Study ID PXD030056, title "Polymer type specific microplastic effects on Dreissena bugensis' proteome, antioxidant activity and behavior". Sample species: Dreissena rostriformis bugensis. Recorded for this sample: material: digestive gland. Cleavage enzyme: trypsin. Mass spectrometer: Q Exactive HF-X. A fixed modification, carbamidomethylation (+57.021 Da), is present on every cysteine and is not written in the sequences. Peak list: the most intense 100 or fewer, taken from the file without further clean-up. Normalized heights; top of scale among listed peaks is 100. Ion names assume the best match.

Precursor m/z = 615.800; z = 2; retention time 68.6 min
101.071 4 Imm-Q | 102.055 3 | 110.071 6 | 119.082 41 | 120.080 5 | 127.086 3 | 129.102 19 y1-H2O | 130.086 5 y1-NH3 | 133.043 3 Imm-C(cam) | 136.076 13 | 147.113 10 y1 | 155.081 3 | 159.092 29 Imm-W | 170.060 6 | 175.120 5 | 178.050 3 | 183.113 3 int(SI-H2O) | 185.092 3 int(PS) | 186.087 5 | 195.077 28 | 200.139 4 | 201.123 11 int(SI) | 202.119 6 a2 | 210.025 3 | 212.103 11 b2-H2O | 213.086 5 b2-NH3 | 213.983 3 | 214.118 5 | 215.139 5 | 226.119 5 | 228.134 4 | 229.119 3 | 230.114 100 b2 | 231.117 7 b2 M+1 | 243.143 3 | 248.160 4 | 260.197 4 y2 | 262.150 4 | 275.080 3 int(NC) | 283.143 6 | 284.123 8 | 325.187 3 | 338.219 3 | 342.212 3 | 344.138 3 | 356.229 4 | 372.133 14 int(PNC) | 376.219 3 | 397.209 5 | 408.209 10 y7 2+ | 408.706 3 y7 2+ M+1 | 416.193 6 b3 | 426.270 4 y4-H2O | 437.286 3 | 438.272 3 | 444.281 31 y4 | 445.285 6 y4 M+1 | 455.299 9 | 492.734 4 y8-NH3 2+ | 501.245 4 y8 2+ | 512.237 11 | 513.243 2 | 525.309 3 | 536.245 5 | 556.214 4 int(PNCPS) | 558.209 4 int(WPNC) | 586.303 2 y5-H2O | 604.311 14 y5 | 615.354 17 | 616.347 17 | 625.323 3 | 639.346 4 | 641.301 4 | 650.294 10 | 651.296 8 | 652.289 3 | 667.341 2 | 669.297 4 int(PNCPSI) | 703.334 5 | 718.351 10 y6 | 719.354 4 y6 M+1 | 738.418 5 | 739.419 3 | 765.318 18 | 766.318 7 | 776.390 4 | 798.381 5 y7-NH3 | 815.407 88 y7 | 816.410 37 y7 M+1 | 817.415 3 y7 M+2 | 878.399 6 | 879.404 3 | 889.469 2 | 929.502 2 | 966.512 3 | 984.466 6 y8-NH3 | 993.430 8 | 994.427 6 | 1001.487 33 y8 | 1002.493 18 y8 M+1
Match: TQWPNCPSIK
Reliability: 99%
PTMs: only the fixed ones
Molecular formula: C54H83N15O16S
Calculated monoisotopic mass: 1229.5863 Da
Bonds covered: 7 of 9
From protein: Cathepsin B-like cysteine proteinase (DPMN_021154, A0A9D4SAV5)
Position in protein: 93-102
Observed mass: 1229.585 Da
Order not shown by the fragments: T1-Q2, P7-S8
Probably co-isolated: VNKLPGEIDIDNCQTK [z=3] - b2 214.118, y2 248.160, b3 342.212, y3 376.219, b4 455.299, y5 650.294, b7 738.418, y6 765.318, y7 878.399, y8 993.430